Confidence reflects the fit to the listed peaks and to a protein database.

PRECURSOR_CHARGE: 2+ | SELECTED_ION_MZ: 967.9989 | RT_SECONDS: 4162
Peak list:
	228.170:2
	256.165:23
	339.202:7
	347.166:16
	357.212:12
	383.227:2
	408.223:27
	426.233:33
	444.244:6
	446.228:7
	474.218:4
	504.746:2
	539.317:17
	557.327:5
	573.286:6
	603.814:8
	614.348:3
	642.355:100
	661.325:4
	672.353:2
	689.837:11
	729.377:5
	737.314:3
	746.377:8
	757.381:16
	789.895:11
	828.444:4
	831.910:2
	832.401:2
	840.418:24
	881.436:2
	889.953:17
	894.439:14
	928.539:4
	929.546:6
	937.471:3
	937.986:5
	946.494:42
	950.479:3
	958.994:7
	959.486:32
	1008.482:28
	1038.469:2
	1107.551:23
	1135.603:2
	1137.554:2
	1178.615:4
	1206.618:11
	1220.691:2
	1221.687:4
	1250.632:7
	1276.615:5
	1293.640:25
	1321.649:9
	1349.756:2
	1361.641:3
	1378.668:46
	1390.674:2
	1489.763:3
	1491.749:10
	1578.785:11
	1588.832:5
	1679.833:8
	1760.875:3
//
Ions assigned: [(347.166, "y3"), (642.355, "y6"), (757.381, "y7"), (894.439, "y8"), (1008.482, "y9"), (504.746, "y9^2"), (1107.551, "y10"), (1206.618, "y11"), (603.814, "y11^2"), (1321.649, "y12"), (661.325, "y12^2"), (1378.668, "y13"), (689.837, "y13^2"), (1491.749, "y14"), (746.377, "y14^2"), (1578.785, "y15"), (789.895, "y15^2"), (1679.833, "y16"), (840.418, "y16^2"), (889.953, "y17^2"), (256.165, "b2"), (357.212, "b3"), (444.244, "b4"), (557.327, "b5"), (614.348, "b6"), (729.377, "b7"), (828.444, "b8"), (1178.615, "b11"), (1293.640, "b12"), (1489.763, "b14"), (1588.832, "b15"), (1760.875, "b17"), (1361.641, "y13-NH3"), (831.910, "y16-NH3^2"), (881.436, "y17-NH3^2"), (339.202, "b3-H2O"), (426.233, "b4-H2O"), (539.317, "b5-H2O"), (1276.615, "b12-NH3"), (228.170, "a2"), (958.994, "prec-H2O^2"), (959.486, "prec-NH3^2")]
Peptide call: (carb)-LVTSIGDVVNHDPVVGDR, 99%
Elemental formula: C82H135N25O29
Error: -1.3 ppm
Matched intensity: 80%
Backbone bonds with an ion: 15 of 17
Protein: Glycogen phosphorylase, brain form (PYGB, P11216)
Location: 623-640
Measured neutral mass: 1933.983 Da

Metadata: This sample is of Homo sapiens origin. Experimental condition: strain: BT-474; material: cultured breast cancer cells; extract: full proteome, hydrophilic strong anion exchange fractionation; fraction: 12. Protease used: trypsin. Peptide fragmentation: HCD.